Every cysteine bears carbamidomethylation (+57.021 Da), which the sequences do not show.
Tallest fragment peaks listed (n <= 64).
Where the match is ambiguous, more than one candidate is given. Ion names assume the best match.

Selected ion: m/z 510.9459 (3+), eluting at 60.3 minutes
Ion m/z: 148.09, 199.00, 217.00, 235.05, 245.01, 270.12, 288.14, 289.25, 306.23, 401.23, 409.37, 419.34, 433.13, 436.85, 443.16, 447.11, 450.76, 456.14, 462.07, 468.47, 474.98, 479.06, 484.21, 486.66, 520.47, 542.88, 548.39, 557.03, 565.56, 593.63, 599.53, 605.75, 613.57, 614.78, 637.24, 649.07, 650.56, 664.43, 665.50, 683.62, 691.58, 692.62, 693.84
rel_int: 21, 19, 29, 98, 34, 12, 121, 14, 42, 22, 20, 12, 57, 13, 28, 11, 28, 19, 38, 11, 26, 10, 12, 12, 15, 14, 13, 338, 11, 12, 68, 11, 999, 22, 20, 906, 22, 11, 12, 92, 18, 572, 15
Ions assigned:
148.09	y1
217.00	y2-H2O
235.05	y2
288.14	y3-H2O
306.23	y3
450.76	b8++
557.03	b10++
613.57	b11++
649.07	b12++
683.62	b13-H2O++
692.62	b13++
Proposed sequence: ADRQRSSVVLIASE
Estimated probability: 90%
PTMs: none
Formula: C63H111N21O23
Calculated mass: 1529.8162 Da
Mass error: -0.2 ppm
Bonds covered: 5 of 13
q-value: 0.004
Source protein: Probable serine hydroxymethyltransferase, cytosolic (SPAC24C9.12c, O13972)
Taxon: Schizosaccharomyces pombe
Precursor neutral mass: 1529.816 Da
Order not shown by the fragments: A1-V8, V9-L10

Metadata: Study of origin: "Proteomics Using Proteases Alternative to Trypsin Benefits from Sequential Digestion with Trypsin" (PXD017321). The sample analysed here came from Schizosaccharomyces pombe OY26. Sample conditions: strain: oy26; material: whole cell lysate; extract: in-gel digest with GluC. Protease: Glu-C. Run on LTQ Orbitrap Elite, fragmented with CID. The fragment scans are low resolution (about ±0.5 m/z).